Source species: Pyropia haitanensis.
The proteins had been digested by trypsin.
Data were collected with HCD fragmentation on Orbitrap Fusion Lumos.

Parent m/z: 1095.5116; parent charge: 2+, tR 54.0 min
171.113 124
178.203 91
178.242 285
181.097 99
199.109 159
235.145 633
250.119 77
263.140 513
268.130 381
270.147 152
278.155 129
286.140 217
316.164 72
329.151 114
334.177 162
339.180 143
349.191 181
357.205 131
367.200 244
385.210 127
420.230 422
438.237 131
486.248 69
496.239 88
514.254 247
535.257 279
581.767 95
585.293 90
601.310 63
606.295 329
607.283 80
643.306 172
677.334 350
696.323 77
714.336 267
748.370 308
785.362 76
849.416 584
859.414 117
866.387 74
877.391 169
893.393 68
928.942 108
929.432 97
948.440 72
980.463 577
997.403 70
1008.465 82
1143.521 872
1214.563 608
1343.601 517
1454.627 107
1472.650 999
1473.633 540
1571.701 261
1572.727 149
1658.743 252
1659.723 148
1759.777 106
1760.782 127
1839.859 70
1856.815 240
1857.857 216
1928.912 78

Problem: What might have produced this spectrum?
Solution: YVAPTSVEEAYMTAAADAAMK
Match confidence: 0.99

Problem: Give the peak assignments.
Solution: 1472.650 y14 | 1143.521 y11 | 235.145 a2 | 1214.563 y12 | 849.416 y9 | 980.463 y10 | 1343.601 y13 | 263.140 b2 | 420.230 y4 | 268.130 int(PTS-H2O) | 677.334 y7 | 606.295 y6 | 748.370 y8 | 535.257 y5 | 1571.701 y15 | 1658.743 y16 | 514.254 int(PTSVE) | 286.140 int(PTS) | 349.191 y3 | 334.177 b3 | 199.109 int(PT) | 270.147 int(APT) | 278.155 y2 | 1760.782 y17 iso1 | 385.210 int(PTSV) | 171.113 int(VA) | 1454.627 y14-H2O | 1759.777 y17 | 181.097 int(PT-H2O) | 316.164 b3-H2O

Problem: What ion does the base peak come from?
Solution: m/z 1472.650 is assigned as y14, that is, the last 14 residues (EEAYMTAAADAAMK), charge 1+.